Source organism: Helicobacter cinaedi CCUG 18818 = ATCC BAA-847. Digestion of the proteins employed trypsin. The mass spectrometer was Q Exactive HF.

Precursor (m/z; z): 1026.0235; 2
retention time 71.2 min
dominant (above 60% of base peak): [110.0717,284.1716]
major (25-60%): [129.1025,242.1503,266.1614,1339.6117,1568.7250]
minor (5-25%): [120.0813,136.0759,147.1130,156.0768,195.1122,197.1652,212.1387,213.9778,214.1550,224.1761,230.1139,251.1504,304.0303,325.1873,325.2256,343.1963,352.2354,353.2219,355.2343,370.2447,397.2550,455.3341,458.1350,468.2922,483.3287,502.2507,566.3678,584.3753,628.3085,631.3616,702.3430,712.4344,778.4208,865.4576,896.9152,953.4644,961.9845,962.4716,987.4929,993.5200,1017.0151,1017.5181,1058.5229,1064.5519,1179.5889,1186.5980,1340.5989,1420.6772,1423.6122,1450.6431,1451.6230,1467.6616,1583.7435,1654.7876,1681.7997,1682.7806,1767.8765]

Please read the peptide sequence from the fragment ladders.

The neutral mass is 2050.032 Da for the 2+ precursor at m/z 1026.0235.

Here is the y series, read from the C-terminus and starting from water plus a proton (19.018):
y1 147.1130: +128.0952 = K
y2 284.1716: +137.0586 = H
y3 397.2550: +113.0834 = L/I
y4 468.2922: +71.0372 = A
y5 631.3616: +163.0694 = Y
y6 778.4208: +147.0592 = F
y7 865.4576: +87.0368 = S
y8 993.5200: +128.0624 = Q
y9 1064.5519: +71.0319 = A
y10 1179.5889: +115.0370 = D
y11 1339.6117: +160.0228 = C(+57.02)
y12 1467.6616: +128.0499 = Q
y13 1568.7250: +101.0634 = T
y14 1681.7997: +113.0747 = L/I
Gap from the last y ion to MH+: 369.24 = a stretch of undetermined residues

b series, reading in from the N-terminus, initial value a proton (1.007):
b? 370.2447: +369.2374 = a stretch of undetermined residues
b? 483.3287: +113.0840 = L/I
b? 584.3753: +101.0466 = T
b? 712.4344: +128.0591 = Q
b? 987.4929: +275.0585 = possibly C(+57.02) + D
b? 1058.5229: +71.0300 = A
b? 1186.5980: +128.0751 = Q
b? 1583.7435: +397.1455 = a stretch of undetermined residues
b? 1654.7876: +71.0441 = A
b? 1767.8765: +113.0889 = L/I
Remainder from the last b ion to MH+ minus water: 265.15 = possibly H + K

Sequence with mass gaps: [369.2374]LTQC(cam)DAQSFYALHK. L = Leu or Ile.

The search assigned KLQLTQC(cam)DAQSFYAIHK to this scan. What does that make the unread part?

369.2374 Da is KLQ, whose residues add up to 369.238.
Its calculated mass is 2050.031 Da, and the precursor gives 2050.032.

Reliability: almost certain
Peak annotations:
147.1130: y1+
284.1716: y2+
397.2550: y3+
468.2922: y4+
631.3616: y5+
778.4208: y6+
865.4576: y7+
993.5200: y8+
1064.5519: y9+
1179.5889: y10+
1339.6117: y11+
1467.6616: y12+
1568.7250: y13+
1681.7997: y14+
961.9845: y16++
370.2447: b3+
483.3287: b4+
584.3753: b5+
712.4344: b6+
987.4929: b8+
1058.5229: b9+
1186.5980: b10+
1420.6772: b12+
1583.7435: b13+
1654.7876: b14+
1767.8765: b15+
129.1025: y1-H2O+
266.1614: y2-H2O+
1450.6431: y12-NH3+
896.9152: y15-NH3++
953.4644: y16-NH3++
224.1761: b2-H2O+
352.2354: b3-H2O+
353.2219: b3-NH3+
566.3678: b5-H2O+
628.3085: b11-H2O++
702.3430: b12-NH3++
455.3341: a4+
1017.0151: p-H2O++
1017.5181: p-NH3++
214.1550: internal-LQ-CO
230.1139: internal-TQ
242.1503: internal-LQ
251.1504: internal-IH
325.1873: internal-QLT-H2O
343.1963: internal-QLT
355.2343: internal-LQL
110.0717: immonium H
120.0813: immonium F
136.0759: immonium Y